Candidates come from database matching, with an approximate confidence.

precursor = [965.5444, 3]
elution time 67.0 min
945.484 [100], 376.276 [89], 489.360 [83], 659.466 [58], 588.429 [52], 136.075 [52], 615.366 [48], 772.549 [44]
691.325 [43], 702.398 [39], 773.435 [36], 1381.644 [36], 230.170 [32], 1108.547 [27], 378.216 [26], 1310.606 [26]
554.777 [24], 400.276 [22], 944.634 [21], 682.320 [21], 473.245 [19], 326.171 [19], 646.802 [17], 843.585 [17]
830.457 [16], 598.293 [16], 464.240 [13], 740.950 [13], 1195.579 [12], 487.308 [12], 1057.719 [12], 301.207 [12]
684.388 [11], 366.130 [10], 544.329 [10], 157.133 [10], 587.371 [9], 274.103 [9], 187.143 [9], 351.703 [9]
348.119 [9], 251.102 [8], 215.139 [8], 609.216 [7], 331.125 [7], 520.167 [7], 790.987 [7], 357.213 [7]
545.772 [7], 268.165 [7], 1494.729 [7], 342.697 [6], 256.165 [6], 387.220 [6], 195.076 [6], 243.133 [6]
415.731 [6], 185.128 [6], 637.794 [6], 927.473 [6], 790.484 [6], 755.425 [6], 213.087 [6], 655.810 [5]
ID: (tmt)-AVSGASAGDYSDAIETLLTAIAVIK(tmt)
Chance of being right: 99%
PTMs: a TMT 6/10/11-plex tag on the N-terminus and a TMT 6/10/11-plex tag on K25
Molecular formula: C123[13C]8H218N28[15N]2O42
Precursor mass error: +2.1 ppm
Share of listed intensity explained: 77%
Backbone bonds with an ion: 22 of 24
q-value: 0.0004
From protein: Cleavage and polyadenylation specificity factor subunit 7 (Cpsf7, Q5XI29)
Protein positions: 346-370
Organism: Rattus norvegicus
Neutral mass: 2893.611 Da
Annotated peaks: b9 at 945.484 | y1 at 376.276 | y2 at 489.360 | y4 at 659.466 | y3 at 588.429 | immonium Y at 136.075 | b5 at 615.366 | y5 at 772.549 | b6 at 702.398 | b7 at 773.435 | b13 at 1381.644 | whole tag at 230.170 | b10 at 1108.547 | b12 at 1310.606 | b2 at 400.276 | y7 at 944.634 | y6 at 843.585 | b8 at 830.457 | b11 at 1195.579 | b3 at 487.308 | y8 at 1057.719 | b1 at 301.207 | b6-H2O at 684.388 | int DYS at 366.130 | b4 at 544.329 | int AI-CO at 157.133 | a5 at 587.371 | int SDA at 274.103 | int TL-CO at 187.143 | int DYS-H2O at 348.119 | int YS at 251.102 | int TL at 215.139 | int SAGD at 331.125 | int TAIA at 357.213 | b14 at 1494.729 | int AIA at 256.165 | int IE at 243.133 | int AI at 185.128 | b9-H2O at 927.473 | b7-H2O at 755.425

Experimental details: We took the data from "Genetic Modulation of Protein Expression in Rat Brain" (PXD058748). The origin of the sample is Rattus norvegicus. Experimental condition: material: whole brain. Digest: trypsin. Peptides were fragmented with HCD and the spectra were recorded on Orbitrap Fusion.